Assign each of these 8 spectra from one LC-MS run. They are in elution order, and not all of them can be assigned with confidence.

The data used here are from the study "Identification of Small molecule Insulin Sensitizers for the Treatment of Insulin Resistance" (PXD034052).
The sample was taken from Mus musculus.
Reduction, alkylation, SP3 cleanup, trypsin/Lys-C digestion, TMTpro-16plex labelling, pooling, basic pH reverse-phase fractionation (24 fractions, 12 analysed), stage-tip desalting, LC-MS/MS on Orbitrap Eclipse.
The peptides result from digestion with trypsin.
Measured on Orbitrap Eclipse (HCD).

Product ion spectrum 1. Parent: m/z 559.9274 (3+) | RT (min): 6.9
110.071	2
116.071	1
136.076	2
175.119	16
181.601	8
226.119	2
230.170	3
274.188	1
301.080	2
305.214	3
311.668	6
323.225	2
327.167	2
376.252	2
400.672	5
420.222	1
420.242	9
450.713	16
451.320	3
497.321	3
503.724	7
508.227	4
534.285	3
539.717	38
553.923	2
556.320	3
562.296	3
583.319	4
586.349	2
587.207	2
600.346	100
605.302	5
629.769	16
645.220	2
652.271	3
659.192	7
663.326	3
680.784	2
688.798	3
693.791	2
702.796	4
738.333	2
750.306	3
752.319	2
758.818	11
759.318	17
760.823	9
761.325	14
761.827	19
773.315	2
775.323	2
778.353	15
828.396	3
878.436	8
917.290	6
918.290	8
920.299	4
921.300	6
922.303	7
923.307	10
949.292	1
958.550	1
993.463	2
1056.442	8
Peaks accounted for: none
Best match: none found

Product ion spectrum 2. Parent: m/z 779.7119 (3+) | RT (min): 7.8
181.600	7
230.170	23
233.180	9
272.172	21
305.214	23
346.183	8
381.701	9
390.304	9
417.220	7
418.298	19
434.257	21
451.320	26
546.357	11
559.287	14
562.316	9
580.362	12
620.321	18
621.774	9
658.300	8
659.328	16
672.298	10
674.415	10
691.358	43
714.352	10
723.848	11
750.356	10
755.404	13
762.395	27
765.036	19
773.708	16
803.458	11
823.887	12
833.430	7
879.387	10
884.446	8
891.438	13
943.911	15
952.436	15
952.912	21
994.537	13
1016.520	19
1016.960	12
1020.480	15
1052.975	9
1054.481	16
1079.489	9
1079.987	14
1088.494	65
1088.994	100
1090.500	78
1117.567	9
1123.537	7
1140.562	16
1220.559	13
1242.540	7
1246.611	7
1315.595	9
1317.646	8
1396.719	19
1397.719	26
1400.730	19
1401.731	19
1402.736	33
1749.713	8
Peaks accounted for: none
Best match: not identified

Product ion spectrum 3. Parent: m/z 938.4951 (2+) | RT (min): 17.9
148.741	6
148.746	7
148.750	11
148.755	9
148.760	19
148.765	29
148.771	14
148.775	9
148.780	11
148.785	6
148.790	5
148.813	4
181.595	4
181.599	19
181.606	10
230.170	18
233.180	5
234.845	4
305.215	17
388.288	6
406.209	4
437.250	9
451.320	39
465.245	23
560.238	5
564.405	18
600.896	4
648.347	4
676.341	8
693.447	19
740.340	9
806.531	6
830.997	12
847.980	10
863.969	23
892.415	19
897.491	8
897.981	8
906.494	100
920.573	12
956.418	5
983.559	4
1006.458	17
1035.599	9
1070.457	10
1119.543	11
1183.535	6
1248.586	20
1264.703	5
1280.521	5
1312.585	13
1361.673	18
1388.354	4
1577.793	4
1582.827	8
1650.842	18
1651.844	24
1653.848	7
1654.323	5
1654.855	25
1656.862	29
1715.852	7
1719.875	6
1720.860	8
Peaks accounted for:
mz,ion
451.320,y1+ +K(+304.21)
564.405,y2+ +L
693.447,y3+ +E
806.531,y4+ +L
920.573,y5+ +N
1035.599,y6+ +D
1264.703,y8+ +QT
465.245,b1+ +(+304.21)-C(+57.02)
740.340,b3+ +M(+15.99)Q
956.418,b5+ +TD
1070.457,b6+ +N
1183.535,b7+ +L
1312.585,b8+ +E
676.341,b3-CH4SO+
892.415,b5-CH4SO+
1006.458,b6-CH4SO+
1119.543,b7-CH4SO+
1248.586,b8-CH4SO+
1361.673,b9-CH4SO+
437.250,a1+
906.494,precursor-CH4SO++
305.215,cleaved tag
Best match: (+304.21)-C(+57.02)M(+15.99)QTDNLELK(+304.21)
Estimated probability: 0.99
Not ruled out: none
Formula: C66[13C]14H136N16[15N]4O26S2
Calculated mass: 1874.9727 Da
Bonds covered: 9 of 9

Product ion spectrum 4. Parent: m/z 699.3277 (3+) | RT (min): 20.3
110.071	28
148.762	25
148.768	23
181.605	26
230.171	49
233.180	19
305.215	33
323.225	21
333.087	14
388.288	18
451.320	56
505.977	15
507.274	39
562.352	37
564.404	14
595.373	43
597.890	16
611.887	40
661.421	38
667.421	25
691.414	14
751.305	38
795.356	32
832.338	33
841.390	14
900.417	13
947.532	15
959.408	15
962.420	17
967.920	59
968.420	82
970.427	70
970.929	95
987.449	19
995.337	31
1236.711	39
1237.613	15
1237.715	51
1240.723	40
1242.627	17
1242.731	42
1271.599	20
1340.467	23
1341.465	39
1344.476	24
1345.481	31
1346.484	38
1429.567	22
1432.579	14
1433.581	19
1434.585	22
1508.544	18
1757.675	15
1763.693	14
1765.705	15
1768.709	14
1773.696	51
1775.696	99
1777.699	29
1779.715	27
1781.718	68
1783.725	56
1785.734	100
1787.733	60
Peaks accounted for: none
Best match: no reliable match

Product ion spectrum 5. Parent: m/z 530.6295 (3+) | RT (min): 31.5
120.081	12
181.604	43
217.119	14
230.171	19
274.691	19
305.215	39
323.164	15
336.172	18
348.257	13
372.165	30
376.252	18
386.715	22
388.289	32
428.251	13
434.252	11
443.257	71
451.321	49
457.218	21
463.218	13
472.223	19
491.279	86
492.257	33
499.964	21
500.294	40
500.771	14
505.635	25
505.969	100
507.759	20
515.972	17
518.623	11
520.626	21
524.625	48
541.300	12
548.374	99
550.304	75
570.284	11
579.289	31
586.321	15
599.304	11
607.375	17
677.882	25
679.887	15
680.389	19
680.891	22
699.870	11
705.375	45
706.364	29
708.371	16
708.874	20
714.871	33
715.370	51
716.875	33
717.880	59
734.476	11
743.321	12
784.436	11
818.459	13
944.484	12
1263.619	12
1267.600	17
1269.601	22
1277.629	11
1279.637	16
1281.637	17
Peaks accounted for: none
Best match: none found

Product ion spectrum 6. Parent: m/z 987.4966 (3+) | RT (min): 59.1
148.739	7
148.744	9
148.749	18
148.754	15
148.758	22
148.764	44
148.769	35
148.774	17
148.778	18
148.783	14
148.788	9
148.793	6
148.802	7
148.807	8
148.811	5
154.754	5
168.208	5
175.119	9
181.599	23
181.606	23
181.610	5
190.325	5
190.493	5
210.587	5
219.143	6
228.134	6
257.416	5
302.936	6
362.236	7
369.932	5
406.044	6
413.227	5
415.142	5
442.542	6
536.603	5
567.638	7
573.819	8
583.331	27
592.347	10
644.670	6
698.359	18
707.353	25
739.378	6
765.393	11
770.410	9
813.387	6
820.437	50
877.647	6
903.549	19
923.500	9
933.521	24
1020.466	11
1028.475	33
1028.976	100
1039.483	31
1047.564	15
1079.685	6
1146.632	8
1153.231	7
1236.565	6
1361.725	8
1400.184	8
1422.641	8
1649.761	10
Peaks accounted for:
mz,ion
175.119,y1+ +R
413.227,y3+ +HT
583.331,y5+ +GL
698.359,y6+ +N(+0.98)
813.387,y7+ +D
1039.483,y9+ +PE
707.353,b4+
820.437,b5+ +L
933.521,b6+ +I
1047.564,b7+ +N
1146.632,b8+ +V
1361.725,b11+ +TGG
1236.565,y11-CH4SO+
1422.641,y12-CH4SO+
1649.761,y15-CH4SO+
228.134,GGL internal
Best match: (+304.21)-ATDDLINVTGGLWNM(+15.99)PEDN(+0.98)GLHTR
Estimated probability: 0.85
Not ruled out: none
Formula: C120[13C]7H199N33[15N]2O44S
Calculated mass: 2959.4306 Da
Bonds covered: 12 of 23

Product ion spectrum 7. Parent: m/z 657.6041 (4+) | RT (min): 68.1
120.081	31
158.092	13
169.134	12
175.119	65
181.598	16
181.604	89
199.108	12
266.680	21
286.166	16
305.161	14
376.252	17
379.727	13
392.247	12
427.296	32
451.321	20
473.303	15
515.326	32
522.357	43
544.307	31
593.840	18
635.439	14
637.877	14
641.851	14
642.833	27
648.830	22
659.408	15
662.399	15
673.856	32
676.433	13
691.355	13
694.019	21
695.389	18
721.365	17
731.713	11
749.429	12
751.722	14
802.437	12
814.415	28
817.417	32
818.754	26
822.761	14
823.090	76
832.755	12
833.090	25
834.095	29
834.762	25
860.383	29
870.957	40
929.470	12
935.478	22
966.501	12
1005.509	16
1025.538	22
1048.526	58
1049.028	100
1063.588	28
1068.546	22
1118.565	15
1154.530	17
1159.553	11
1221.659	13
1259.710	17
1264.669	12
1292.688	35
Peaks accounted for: none
Best match: unidentified

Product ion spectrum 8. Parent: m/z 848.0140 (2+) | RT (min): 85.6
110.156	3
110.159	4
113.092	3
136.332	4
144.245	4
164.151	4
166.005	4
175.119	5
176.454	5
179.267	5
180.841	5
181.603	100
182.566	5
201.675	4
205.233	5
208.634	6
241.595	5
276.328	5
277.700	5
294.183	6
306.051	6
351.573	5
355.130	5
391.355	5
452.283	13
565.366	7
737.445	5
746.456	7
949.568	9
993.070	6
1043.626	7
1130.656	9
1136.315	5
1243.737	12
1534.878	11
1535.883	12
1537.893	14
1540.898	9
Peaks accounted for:
mz,ion
175.119,y1+ +R
746.456,y6+
1043.626,y9+ +PSI
1130.656,y10+ +S
1243.737,y11+ +I
452.283,b1+ +(+304.21)-F
565.366,b2+ +I
949.568,b6+
Best match: (+304.21)-FISPSIPITFLR
Estimated probability: 0.85
Not ruled out: none
Formula: C76[13C]7H132N16[15N]2O19
Calculated mass: 1694.0092 Da
Bonds covered: 5 of 11